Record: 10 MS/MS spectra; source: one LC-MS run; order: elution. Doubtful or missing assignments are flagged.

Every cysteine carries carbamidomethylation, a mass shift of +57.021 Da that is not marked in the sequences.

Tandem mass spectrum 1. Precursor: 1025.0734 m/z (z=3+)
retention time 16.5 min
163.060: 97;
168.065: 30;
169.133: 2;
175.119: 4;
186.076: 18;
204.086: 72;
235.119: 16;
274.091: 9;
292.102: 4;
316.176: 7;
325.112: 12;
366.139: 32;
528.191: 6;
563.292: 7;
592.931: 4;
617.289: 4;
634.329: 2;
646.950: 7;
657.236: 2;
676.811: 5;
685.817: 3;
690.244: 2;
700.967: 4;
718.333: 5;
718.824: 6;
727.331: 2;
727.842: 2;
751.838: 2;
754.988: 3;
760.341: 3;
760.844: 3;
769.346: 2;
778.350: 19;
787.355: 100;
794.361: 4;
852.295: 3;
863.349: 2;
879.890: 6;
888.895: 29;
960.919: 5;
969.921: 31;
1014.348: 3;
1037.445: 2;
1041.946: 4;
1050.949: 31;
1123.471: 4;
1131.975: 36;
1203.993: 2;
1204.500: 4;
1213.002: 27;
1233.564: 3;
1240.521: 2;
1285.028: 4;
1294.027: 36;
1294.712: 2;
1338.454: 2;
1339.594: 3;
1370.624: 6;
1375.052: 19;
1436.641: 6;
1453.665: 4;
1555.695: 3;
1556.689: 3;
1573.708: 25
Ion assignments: HexNAc-2H2O 168.065; y1 175.119; HexNAc-H2O 186.076; HexNAc 204.086; b2 235.119; b3-H2O 316.176; HexHexNAc 366.139; Hex2HexNAc 528.191; y4 563.292; Y2+++ 592.931; y10++ 617.289; y5 634.329; Y3+++ 646.950; Y0++ 685.817; Y4+++ 700.967; Y5+++ 754.988; Y1++ 787.355; y6 794.361; Y2++ 888.895; Y3++ 969.921; y8 1037.445; Y4++ 1050.949; Y5++ 1131.975; y10 1233.564; Y0 1370.624; Y1 1573.708
Peptide candidates:
1) HPVNECAPYQR plus an N-glycan near 1703 Da; its composition is open - probable, 90%

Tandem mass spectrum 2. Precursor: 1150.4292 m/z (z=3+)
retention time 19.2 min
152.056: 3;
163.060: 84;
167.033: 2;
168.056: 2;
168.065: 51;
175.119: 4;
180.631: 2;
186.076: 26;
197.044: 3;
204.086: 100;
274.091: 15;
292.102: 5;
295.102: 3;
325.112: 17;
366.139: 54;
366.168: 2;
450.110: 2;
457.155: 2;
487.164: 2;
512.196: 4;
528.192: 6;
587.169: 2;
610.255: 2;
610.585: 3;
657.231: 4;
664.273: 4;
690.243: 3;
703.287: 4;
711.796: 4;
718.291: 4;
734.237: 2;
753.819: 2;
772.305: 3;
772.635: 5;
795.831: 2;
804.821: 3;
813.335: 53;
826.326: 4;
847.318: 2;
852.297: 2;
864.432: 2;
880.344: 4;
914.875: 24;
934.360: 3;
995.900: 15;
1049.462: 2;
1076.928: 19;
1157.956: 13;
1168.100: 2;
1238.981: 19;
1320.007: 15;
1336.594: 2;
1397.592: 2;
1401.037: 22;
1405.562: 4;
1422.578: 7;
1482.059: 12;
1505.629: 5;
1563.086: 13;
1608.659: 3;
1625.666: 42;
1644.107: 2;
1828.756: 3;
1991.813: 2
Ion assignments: HexNAc-2H2O 168.065; y1 175.119; HexNAc-H2O 186.076; HexNAc 204.086; HexHexNAc 366.139; b3 450.110; Hex2HexNAc 528.192; b4 587.169; Y2+++ 610.255; Y2+++ iso1 610.585; Y3+++ 664.273; Y0++ 711.796; Y4+++ 718.291; b5 734.237; Y5+++ 772.305; Y5+++ iso1 772.635; Y1++ 813.335; b6 847.318; Y2++ 914.875; Y3++ 995.900; Y4++ 1076.928; Y5++ 1157.956; Y0 1422.578; Y1 1625.666; Y2 1828.756
Peptide candidates:
1) CECHFLNGTER carrying about 2027 Da of N-glycan of unsettled composition - probable, 90%

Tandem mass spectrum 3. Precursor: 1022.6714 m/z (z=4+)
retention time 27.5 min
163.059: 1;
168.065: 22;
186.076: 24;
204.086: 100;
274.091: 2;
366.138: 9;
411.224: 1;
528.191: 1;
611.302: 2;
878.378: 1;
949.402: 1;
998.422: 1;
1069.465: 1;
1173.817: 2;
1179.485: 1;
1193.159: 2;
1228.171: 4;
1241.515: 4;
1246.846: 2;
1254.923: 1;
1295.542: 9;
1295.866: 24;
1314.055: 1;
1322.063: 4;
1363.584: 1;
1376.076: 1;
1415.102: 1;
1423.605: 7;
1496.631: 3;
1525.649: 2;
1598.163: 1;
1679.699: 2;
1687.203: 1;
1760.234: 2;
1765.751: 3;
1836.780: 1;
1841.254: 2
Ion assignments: HexNAc-2H2O 168.065; HexNAc-H2O 186.076; HexNAc 204.086; HexHexNAc 366.138; y3 411.224; Hex2HexNAc 528.191; y5 611.302; b8 878.378; Y1+++ 949.402; y9 1069.465; Y0++ 1322.063; Y1++ 1423.605; Y1+Fuc++ 1496.631; Y2+Fuc++ 1598.163; Y4++ 1687.203; y15 1765.751; y16 1836.780
Peptide candidates:
1) N[+1444.5339]ATYGHYAPGEEFHDVEDAETYK - probable, 90%
Elemental formula: C173H251N33O81; Monoisotopic mass: 4086.6536 Da; Cleavages seen: 5 of 22; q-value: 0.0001

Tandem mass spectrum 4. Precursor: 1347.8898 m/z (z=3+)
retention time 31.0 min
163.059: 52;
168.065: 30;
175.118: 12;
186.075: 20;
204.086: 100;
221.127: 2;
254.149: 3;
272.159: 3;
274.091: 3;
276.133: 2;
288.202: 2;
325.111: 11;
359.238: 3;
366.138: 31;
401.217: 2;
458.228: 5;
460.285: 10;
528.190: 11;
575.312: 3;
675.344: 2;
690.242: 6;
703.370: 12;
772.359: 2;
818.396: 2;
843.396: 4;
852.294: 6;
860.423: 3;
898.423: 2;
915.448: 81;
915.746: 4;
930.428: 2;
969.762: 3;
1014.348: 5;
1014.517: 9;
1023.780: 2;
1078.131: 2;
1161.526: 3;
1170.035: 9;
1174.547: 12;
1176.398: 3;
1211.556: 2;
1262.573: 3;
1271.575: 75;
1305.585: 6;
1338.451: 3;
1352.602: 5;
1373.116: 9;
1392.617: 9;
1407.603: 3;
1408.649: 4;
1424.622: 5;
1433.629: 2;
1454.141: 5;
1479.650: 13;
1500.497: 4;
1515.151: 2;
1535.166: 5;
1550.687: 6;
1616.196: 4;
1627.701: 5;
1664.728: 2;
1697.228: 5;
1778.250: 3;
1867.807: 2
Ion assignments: HexNAc-2H2O 168.065; y1 175.118; HexNAc-H2O 186.075; HexNAc 204.086; b3-H2O 254.149; b3 272.159; FQ internal 276.133; y2 288.202; y3 359.238; HexHexNAc 366.138; b4-H2O 401.217; y8++ 458.228; y4 460.285; Hex2HexNAc 528.190; y5 575.312; b6 675.344; y6 703.370; b7-NH3 772.359; y7 818.396; b8-NH3 843.396; b8 860.423; y8-NH3 898.423; y8 915.448; Y2+++ 915.746; b9-NH3 930.428; Y3+++ 969.762; y9 1014.517; Y4+++ 1023.780; Y0++ 1170.035; y10 1174.547; Y1++ 1271.575; y11 1305.585; Y2++ 1373.116; y12 1392.617; b13-NH3 1407.603; b13 1424.622; Y3++ 1454.141; y13 1479.650; Y4++ 1535.166; y14 1550.687; Y5++ 1616.196; y15 1664.728
Peptide candidates:
1) GLTFQQNASSMCVPDQDTAIR, glycosylated (about 1703 Da of glycan, composition uncertain) - probable, 90%

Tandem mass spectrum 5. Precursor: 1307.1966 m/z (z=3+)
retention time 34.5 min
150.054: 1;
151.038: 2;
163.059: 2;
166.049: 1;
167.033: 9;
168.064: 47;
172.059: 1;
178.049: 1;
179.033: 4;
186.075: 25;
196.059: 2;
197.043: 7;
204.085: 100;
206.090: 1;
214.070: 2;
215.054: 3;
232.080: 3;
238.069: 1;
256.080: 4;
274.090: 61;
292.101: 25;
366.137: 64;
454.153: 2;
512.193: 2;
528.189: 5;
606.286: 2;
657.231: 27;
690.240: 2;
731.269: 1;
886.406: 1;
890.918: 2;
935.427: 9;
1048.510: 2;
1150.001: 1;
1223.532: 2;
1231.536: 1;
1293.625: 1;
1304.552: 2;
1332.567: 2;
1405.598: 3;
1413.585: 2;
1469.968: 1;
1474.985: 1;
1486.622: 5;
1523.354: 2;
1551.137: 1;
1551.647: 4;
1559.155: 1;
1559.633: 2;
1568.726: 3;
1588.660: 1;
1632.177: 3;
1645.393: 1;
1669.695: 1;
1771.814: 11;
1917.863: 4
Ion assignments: HexNAc-2H2O 168.064; HexNAc-H2O 186.075; HexNAc 204.085; NeuAc-H2O 274.090; NeuAc 292.101; HexHexNAc 366.137; HexHexNAcFuc 512.193; Hex2HexNAc 528.189; y5 606.286; HexHexNAcNeuAc 657.231; Y1++ 886.406; y8 935.427; y9 1048.510; Y4++ 1150.001; b13-NH3 1405.598; Y0 1568.726; Y1 1771.814; Y1+Fuc 1917.863
Peptide candidates:
1) AFN[+2350.8304]STLPTMAQMEK - probable, 90%
Elemental formula: C157H255N23O87S2; Monoisotopic mass: 3918.5678 Da; Cleavages seen: 3 of 13; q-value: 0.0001

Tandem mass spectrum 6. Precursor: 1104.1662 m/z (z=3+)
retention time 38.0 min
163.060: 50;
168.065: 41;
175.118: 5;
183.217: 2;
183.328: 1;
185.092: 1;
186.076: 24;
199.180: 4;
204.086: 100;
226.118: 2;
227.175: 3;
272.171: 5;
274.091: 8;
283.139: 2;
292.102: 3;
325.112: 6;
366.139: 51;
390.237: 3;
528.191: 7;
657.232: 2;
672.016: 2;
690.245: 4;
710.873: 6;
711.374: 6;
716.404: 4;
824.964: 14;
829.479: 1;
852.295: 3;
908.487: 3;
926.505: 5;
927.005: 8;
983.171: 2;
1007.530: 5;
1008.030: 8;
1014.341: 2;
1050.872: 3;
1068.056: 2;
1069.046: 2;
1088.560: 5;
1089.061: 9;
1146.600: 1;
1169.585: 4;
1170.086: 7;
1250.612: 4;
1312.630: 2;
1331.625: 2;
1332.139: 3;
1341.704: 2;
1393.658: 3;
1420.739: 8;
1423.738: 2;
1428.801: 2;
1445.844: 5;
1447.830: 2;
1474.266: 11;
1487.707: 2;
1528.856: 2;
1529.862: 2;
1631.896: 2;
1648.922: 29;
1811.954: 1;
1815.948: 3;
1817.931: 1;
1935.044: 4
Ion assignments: HexNAc-2H2O 168.065; y1 175.118; HexNAc-H2O 186.076; a2 199.180; HexNAc 204.086; b2 227.175; HexHexNAc 366.139; b3 390.237; Hex2HexNAc 528.191; Y3+++ 672.016; y6 716.404; Y1++ 824.964; y7 829.479; y8-NH3 926.505; Y3++ 1007.530; Y3++ iso1 1008.030; Y4++ 1088.560; Y4++ iso1 1089.061; Y5++ 1169.585; Y5++ iso1 1170.086; Y0 1445.844; Y1 1648.922
Peptide candidates:
1) LIYLNLSNNLIR with an N-glycan of about 1865 Da, composition not settled - probable, 90%

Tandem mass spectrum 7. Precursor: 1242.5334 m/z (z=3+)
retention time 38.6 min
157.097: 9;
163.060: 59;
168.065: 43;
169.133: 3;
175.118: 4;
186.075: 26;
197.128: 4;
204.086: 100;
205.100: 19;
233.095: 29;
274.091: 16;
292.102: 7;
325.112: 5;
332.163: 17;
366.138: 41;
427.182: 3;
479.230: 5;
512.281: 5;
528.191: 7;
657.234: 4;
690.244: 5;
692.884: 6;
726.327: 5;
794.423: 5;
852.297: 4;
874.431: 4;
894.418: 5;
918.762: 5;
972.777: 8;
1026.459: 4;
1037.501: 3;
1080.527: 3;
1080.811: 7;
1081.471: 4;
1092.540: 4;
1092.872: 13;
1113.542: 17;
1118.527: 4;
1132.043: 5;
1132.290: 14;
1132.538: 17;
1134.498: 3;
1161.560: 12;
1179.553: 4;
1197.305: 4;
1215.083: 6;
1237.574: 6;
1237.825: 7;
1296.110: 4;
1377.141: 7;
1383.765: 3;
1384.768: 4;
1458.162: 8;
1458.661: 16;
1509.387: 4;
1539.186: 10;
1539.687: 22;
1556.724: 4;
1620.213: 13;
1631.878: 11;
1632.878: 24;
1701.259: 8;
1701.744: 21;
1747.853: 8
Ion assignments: HexNAc-2H2O 168.065; PV-CO internal 169.133; HexNAc-H2O 186.075; PV internal 197.128; HexNAc 204.086; a2 205.100; b2 233.095; b3 332.163; HexHexNAc 366.138; b4 479.230; y4 512.281; Hex2HexNAc 528.191; Y1++ 1113.542; b10-NH3 1179.553; Y2++ 1215.083; Y3++ 1296.110; Y4++ 1377.141; Y5++ 1458.162; Y5++ iso1 1458.661
Peptide candidates:
1) TMVFPVMYLNESVHIDK, glycosylated (about 1703 Da of glycan, composition uncertain) - probable, 90%

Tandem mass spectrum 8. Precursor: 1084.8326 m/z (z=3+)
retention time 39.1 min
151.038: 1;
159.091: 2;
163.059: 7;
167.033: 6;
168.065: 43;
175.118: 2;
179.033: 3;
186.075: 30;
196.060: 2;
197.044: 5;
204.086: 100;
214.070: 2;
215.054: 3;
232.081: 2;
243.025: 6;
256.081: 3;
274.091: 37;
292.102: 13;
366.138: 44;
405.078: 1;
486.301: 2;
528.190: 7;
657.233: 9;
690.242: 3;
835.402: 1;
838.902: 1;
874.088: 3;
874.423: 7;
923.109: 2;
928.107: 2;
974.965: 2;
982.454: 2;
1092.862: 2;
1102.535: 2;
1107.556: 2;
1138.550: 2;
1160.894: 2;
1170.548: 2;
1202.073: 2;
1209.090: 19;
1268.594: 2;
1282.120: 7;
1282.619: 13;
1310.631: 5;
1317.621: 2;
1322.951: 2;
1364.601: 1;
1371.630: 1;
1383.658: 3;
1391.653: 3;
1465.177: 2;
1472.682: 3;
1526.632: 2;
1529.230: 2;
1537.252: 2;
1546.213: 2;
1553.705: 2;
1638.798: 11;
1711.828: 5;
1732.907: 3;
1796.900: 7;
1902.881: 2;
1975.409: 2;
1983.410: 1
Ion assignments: -
Peptide candidates: not identified

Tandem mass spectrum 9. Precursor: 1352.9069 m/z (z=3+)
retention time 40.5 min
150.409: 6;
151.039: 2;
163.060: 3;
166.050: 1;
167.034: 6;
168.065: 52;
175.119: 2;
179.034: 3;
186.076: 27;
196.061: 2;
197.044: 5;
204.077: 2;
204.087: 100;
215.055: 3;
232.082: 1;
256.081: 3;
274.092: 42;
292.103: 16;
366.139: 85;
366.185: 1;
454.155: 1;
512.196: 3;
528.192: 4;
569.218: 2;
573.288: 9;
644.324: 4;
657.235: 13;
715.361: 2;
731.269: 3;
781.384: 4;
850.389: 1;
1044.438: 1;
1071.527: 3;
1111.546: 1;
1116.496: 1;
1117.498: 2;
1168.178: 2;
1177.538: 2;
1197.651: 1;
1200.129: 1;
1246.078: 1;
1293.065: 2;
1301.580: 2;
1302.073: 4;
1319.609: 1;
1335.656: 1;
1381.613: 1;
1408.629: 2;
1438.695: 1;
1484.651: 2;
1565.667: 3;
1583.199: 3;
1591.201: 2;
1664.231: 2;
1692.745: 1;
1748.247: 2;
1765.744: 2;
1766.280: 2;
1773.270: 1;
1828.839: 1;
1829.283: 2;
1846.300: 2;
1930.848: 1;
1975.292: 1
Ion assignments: -
Peptide candidates: unidentified

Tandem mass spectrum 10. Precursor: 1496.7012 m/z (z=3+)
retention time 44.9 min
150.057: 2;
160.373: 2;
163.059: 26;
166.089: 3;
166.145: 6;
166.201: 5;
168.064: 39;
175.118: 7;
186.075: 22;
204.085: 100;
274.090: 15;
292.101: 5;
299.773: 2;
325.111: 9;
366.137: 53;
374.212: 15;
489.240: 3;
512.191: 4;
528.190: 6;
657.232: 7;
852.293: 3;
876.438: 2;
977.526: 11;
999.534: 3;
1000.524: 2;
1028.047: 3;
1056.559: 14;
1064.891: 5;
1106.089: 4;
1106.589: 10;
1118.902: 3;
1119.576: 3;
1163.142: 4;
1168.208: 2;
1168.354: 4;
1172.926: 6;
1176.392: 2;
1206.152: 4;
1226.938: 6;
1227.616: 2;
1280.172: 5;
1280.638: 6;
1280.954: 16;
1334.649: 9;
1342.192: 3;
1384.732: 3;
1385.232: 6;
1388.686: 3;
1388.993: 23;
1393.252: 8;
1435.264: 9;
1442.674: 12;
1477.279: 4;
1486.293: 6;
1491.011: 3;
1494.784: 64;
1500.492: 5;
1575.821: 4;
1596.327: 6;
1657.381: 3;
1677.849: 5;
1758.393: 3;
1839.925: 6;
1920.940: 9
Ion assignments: HexNAc-2H2O 168.064; y1 175.118; HexNAc-H2O 186.075; HexNAc 204.085; HexHexNAc 366.137; y3 374.212; y4 489.240; Hex2HexNAc 528.190; y18++ 977.526; y19++ 1028.047; y20++ 1056.559; y21++ 1106.089; y21++ iso1 1106.589; y23++ 1206.152; Y0++ 1393.252; Y1++ 1494.784; Y2++ 1596.327; Y4++ 1758.393
Peptide candidates:
1) LNFSLVGTPLSAFGNLRPVLAEDAQR, glycosylated (about 1703 Da of glycan, composition uncertain) - probable, 90%

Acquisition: The peptides result from digestion with trypsin. Note that fragmentation was by HCD.